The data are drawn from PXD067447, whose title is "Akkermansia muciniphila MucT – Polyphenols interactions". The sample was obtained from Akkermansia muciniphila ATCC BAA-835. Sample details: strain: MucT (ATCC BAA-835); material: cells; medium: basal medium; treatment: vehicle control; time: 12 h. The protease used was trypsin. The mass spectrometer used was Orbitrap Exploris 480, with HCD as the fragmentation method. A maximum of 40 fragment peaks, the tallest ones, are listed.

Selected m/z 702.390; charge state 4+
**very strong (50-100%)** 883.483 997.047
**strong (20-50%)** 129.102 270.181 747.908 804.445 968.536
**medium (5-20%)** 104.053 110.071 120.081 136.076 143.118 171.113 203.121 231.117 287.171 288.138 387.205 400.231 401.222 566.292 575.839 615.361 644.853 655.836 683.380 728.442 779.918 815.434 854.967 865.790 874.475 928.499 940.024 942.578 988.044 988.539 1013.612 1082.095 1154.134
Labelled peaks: Imm-M at 104.053; Imm-H at 110.071; a2 at 143.118; b2 at 171.113; int. VM-CO at 203.121; int. VM at 231.117; b3 at 270.181; int. GVM at 288.138; int. GVMV at 387.205; y4 at 400.231; b4 at 401.222; y11^2+ at 575.839; y6 at 615.361; y13^2+ at 683.380; y7 at 728.442; y14^2+ at 747.908; y15^2+ at 804.445; y16^2+ at 854.967; y17-H2O^2+ at 874.475; y17^2+ at 883.483; b11 at 928.499; y18^2+ at 940.024; y9 at 942.578; y19^2+ at 968.536; y20-H2O^2+ at 988.044; y20-NH3^2+ at 988.539; y20^2+ at 997.047; y10 at 1013.612; y22^2+ at 1082.095; y24^2+ at 1154.134
Rank 1: IGVMVGSGIGGLGTLESQHATLLSKGPAR [0.99]
Chemical formula: C121H208N36O38S
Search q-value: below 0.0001
Observed mass: 2805.531 Da
Residues whose order the peaks leave open: I1-G2, G6-S7, G8-I9, S17-Q18, T21-L22, S24-K25, G26-R29